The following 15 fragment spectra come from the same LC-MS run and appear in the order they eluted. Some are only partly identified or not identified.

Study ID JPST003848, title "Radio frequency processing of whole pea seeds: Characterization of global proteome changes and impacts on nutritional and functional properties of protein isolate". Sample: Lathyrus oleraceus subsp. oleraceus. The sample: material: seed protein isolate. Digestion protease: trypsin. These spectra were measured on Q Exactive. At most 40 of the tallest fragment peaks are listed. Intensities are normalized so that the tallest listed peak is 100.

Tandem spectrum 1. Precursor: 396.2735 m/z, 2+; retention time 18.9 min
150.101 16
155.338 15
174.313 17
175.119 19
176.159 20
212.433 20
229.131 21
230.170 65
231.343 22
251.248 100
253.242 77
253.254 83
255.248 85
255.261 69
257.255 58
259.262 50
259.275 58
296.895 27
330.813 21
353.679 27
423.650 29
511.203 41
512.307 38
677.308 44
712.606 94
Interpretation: no reliable match

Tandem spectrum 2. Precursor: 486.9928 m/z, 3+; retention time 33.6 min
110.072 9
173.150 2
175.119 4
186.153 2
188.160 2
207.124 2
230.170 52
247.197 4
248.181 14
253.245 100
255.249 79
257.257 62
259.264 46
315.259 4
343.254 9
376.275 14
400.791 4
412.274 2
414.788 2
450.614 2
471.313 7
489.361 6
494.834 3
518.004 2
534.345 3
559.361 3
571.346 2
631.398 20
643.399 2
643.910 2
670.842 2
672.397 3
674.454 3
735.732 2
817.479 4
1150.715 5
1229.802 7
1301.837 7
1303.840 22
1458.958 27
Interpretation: [+229.1629]-LQK[+229.1629]PGTK[+229.1629]
Posterior probability: 0.85
Peak annotations: 230.170 = tag ion | 315.259 = a1 | 343.254 = b1 | 376.275 = y1 | 414.788 = b3^2 | 471.313 = b2 | 494.834 = y5^2 | 534.345 = y3 | 631.398 = y4 | 1458.958 = precursor

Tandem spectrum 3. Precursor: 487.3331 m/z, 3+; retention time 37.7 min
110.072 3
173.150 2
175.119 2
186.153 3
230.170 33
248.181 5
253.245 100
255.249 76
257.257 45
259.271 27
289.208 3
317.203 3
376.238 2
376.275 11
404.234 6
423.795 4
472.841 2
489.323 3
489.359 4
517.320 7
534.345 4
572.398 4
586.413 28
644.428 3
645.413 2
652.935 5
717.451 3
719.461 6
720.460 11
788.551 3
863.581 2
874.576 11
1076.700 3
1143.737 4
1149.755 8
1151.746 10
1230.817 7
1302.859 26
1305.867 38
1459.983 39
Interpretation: [+229.1629]-SSIK[+229.1629]PLK[+229.1629]
Posterior probability: 0.90
Peak annotations: 230.170 = tag ion | 289.208 = a1 | 317.203 = b1 | 376.238 = a2 | 376.275 = y1 | 404.234 = b2 | 489.323 = a3 | 489.359 = y2 | 517.320 = b3 | 534.345 = b6-17^2 | 572.398 = y6^2 | 586.413 = y3 | 874.576 = b4 | 1459.983 = precursor

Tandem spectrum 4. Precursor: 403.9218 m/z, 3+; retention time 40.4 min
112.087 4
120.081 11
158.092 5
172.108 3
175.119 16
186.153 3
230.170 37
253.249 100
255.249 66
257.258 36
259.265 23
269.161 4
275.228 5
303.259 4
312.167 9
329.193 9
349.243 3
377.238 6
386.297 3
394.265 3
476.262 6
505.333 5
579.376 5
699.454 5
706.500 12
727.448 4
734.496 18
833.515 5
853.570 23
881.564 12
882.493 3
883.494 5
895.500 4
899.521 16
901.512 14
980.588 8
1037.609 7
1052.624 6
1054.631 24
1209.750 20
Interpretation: none found

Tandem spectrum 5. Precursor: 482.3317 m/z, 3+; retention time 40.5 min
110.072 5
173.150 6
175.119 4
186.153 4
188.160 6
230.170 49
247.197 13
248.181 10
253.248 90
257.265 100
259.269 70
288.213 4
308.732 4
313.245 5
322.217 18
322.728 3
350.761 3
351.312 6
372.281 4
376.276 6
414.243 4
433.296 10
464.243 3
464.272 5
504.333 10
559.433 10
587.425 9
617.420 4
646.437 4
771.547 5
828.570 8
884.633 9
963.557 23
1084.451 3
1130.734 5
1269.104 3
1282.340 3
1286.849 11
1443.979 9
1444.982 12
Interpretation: [+229.1629]-LK[+229.1629]QAIGK[+229.1629]
Posterior probability: 0.30
Other contenders: [+229.1629]-GK[+229.1629]IAALGK[+229.1629] (0.30)
The fragments do not clearly separate these candidates.
Peak annotations, assuming the first: 230.170 = tag ion | 350.761 = b2^2 | 376.276 = y1 | 433.296 = y2 | 617.420 = y4 | 828.570 = b3 | 1444.982 = precursor

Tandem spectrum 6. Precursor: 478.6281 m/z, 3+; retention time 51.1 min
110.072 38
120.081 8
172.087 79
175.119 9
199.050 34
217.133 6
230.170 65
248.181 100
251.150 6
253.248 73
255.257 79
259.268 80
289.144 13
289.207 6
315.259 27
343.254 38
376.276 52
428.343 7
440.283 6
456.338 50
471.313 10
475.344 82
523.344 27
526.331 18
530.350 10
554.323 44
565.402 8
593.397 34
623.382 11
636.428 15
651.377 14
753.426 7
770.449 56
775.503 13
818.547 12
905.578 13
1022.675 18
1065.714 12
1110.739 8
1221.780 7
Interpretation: not identified

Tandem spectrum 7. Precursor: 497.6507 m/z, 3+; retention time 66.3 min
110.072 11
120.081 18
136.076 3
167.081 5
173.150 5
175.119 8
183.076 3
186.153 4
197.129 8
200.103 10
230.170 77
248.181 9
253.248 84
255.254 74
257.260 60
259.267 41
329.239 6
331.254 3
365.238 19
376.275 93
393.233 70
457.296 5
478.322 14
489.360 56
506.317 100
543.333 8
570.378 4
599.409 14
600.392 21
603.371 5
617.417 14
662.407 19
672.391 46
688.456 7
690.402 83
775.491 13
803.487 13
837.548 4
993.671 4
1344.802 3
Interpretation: [+229.1629]-YLPSLAQLK[+229.1629]
Posterior probability: 0.99
Peak annotations: 136.076 = Y immonium | 200.103 = int(AQ) | 230.170 = tag ion | 365.238 = a1 | 376.275 = y1 | 393.233 = b1 | 478.322 = a2 | 489.360 = y2 | 506.317 = b2 | 599.409 = y3-18 | 600.392 = y3-17 | 603.371 = b3 | 617.417 = y3 | 662.407 = a4 | 672.391 = b4-18 | 688.456 = y4 | 690.402 = b4 | 775.491 = a5 | 803.487 = b5

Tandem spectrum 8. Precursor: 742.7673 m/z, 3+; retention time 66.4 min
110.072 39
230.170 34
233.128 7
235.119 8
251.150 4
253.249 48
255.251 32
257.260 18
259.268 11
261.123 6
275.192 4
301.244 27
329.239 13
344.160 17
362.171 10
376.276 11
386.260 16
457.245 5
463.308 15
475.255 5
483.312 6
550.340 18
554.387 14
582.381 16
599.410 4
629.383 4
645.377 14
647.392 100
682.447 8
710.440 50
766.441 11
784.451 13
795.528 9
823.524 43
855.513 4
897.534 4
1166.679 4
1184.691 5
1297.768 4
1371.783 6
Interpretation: unidentified

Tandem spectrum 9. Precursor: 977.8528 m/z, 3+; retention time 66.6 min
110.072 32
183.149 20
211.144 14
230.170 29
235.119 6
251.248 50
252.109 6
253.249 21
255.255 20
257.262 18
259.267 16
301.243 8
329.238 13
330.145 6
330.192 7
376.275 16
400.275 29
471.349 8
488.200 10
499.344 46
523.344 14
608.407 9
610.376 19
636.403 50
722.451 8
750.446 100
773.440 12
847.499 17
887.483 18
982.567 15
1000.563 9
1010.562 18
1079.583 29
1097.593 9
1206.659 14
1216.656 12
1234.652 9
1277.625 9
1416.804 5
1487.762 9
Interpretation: [+229.1629]-VAVHNPYSHPLPIC[+45.9877]QINYSFK[+229.1629]
Posterior probability: 0.90
Peak annotations: 110.072 = H immonium | 183.149 = int(PL-28) | 211.144 = int(PL) | 230.170 = tag ion | 235.119 = int(HP) | 252.109 = int(HN) | 301.243 = a1 | 329.238 = b1 | 376.275 = y1 | 400.275 = b2 | 471.349 = a3 | 488.200 = int(PIC[+45.9877]Q) | 499.344 = b3 | 523.344 = y2 | 608.407 = a4 | 610.376 = y3 | 636.403 = b4 | 722.451 = a5 | 750.446 = b5 | 773.440 = y4 | 847.499 = b6 | 887.483 = y5 | 982.567 = a7 | 1000.563 = y6 | 1010.562 = b7 | 1079.583 = b8-18 | 1097.593 = b8 | 1206.659 = a9 | 1234.652 = b9 | 1277.625 = y8 | 1487.762 = y10

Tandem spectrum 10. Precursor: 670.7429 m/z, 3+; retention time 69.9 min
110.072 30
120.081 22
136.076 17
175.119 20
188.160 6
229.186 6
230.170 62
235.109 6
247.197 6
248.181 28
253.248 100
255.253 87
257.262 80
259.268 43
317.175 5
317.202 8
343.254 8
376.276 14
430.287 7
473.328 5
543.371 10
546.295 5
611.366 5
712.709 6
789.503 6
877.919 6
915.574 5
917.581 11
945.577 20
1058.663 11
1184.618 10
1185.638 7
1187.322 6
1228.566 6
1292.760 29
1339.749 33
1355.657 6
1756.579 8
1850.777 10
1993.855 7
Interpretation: [+229.1629]-K[+229.1629]TQELYAIVFLAR
Posterior probability: 0.70
Peak annotations: 120.081 = F immonium | 136.076 = Y immonium | 175.119 = y1 | 230.170 = tag ion | 611.366 = b6^2 | 789.503 = y7 | 917.581 = a4 | 945.577 = b4 | 1058.663 = b5 | 1292.760 = b7

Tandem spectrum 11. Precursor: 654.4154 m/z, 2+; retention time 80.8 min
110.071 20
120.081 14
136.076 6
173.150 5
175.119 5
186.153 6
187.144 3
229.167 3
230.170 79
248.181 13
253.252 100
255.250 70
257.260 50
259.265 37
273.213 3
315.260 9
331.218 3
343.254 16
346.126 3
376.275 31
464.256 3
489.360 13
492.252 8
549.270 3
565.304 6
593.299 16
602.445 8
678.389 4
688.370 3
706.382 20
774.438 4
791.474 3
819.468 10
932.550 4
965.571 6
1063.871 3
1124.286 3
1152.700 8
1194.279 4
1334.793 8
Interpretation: [+229.1629]-LC[+45.9877]TLLLK[+229.1629]
Posterior probability: 0.90
Peak annotations: 230.170 = tag ion | 315.260 = a1 | 343.254 = b1 | 376.275 = y1 | 464.256 = a2 | 489.360 = y2 | 492.252 = b2 | 565.304 = a3 | 593.299 = b3 | 602.445 = y3 | 678.389 = a4 | 688.370 = b4-18 | 706.382 = b4 | 791.474 = a5 | 819.468 = b5 | 932.550 = b6 | 965.571 = y6

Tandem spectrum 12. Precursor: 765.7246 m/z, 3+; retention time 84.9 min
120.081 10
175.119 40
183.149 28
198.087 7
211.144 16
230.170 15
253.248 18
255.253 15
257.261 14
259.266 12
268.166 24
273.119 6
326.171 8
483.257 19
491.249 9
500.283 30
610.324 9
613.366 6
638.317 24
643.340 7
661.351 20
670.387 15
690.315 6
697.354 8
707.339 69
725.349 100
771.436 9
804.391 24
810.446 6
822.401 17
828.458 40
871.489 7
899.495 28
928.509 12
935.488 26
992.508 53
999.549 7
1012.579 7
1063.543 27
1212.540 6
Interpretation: [+229.1629]-M[+15.9949]NFSPLGAC[+45.9877]ALAGTGLPIDR
Posterior probability: 0.90
Peak annotations: 120.081 = F immonium | 175.119 = y1 | 183.149 = int(PL-28) | 211.144 = int(PL) | 230.170 = tag ion | 268.166 = int(PLG) | 273.119 = y2-17 | 326.171 = int(PID) | 483.257 = y4-17 | 491.249 = b2 | 500.283 = y4 | 610.324 = a3 | 613.366 = y5 | 638.317 = b3 | 661.351 = b4-64 | 670.387 = y6 | 697.354 = a4 | 707.339 = b4-18 | 725.349 = b4 | 771.436 = y7 | 804.391 = b5-18 | 810.446 = y8-18 | 822.401 = b5 | 828.458 = y8 | 871.489 = b6-64 | 899.495 = y9 | 928.509 = b7-64 | 935.488 = b6 | 992.508 = b7 | 999.549 = b8-64 | 1012.579 = y10 | 1063.543 = b8 | 1212.540 = b9

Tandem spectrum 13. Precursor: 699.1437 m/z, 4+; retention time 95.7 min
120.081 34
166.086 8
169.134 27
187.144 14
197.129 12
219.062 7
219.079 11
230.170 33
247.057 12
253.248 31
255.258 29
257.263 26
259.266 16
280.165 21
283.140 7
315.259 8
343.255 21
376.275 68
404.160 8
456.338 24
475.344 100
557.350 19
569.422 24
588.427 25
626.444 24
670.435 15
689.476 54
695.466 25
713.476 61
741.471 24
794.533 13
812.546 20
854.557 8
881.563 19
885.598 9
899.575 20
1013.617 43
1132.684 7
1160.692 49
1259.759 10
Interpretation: [+229.1629]-ILLGSVSNFVM[+15.9949]ANAPC[+45.9877]PVTIVK[+229.1629]
Posterior probability: 0.90
Peak annotations: 120.081 = F immonium | 169.134 = int(PV-28) | 197.129 = int(PV) | 219.062 = int(PC[+45.9877]-28) | 219.079 = int(M[+15.9949]A) | 230.170 = tag ion | 247.057 = int(PC[+45.9877]) | 283.140 = int(NAP) | 315.259 = a1 | 343.255 = b1 | 376.275 = y1 | 404.160 = int(M[+15.9949]ANA) | 456.338 = b2 | 475.344 = y2 | 569.422 = b3 | 588.427 = y3 | 626.444 = b4 | 689.476 = y4 | 695.466 = b5-18 | 713.476 = b5 | 794.533 = b6-18 | 812.546 = b6 | 881.563 = b7-18 | 885.598 = y6 | 899.575 = b7 | 1013.617 = b8 | 1160.692 = b9 | 1259.759 = b10

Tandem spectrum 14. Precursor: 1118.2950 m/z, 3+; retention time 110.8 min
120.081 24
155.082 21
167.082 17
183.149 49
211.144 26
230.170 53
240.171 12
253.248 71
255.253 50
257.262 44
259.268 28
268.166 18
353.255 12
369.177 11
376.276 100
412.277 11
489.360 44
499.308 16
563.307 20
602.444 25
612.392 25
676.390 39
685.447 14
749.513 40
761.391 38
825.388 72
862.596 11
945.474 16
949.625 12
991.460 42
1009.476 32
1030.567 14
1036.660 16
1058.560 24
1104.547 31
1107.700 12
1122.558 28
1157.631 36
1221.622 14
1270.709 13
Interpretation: [+229.1629]-M[+15.9949]VSIC[+45.9877]PSLVLGPILQSTTNASSLFLIK[+229.1629]
Posterior probability: 0.90
Peak annotations: 120.081 = F immonium | 155.082 = int(GP) | 183.149 = int(PI-28) | 211.144 = int(PI) | 230.170 = tag ion | 268.166 = int(LGP) | 376.276 = y1 | 412.277 = b2-64 | 489.360 = y2 | 499.308 = b3-64 | 563.307 = b3 | 602.444 = y3 | 612.392 = b4-64 | 676.390 = b4 | 749.513 = y4 | 761.391 = b5-64 | 825.388 = b5 | 862.596 = y5 | 945.474 = b7-64 | 949.625 = y6 | 991.460 = b7-18 | 1009.476 = b7 | 1036.660 = y7 | 1058.560 = b8-64 | 1104.547 = b8-18 | 1107.700 = y8 | 1122.558 = b8 | 1157.631 = b9-64 | 1221.622 = b9 | 1270.709 = b10-64

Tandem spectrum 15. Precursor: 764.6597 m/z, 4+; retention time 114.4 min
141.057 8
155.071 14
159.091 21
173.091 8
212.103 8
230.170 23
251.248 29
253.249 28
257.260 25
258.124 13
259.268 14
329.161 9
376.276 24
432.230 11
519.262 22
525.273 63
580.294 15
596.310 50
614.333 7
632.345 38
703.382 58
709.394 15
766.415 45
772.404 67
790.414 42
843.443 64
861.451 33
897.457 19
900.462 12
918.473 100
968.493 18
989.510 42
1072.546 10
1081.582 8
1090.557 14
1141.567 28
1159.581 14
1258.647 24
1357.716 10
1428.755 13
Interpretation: [+229.1629]-SDSLASAGATSVVAWAVTALAMGLAC[+45.9877]K[+229.1629]
Posterior probability: 0.90
Peak annotations: 159.091 = W immonium | 173.091 = int(AT) | 230.170 = tag ion | 258.124 = int(AW) | 329.161 = int(AWA) | 376.276 = y1 | 432.230 = b2 | 519.262 = b3 | 525.273 = y2 | 596.310 = y3 | 614.333 = b4-18 | 632.345 = b4 | 703.382 = b5 | 709.394 = y4 | 766.415 = y5 | 772.404 = b6-18 | 790.414 = b6 | 843.443 = b7-18 | 861.451 = b7 | 897.457 = y6 | 900.462 = b8-18 | 918.473 = b8 | 968.493 = y7 | 989.510 = b9 | 1072.546 = b10-18 | 1081.582 = y8 | 1090.557 = b10 | 1159.581 = b11-18 | 1258.647 = b12-18 | 1357.716 = b13-18 | 1428.755 = b14-18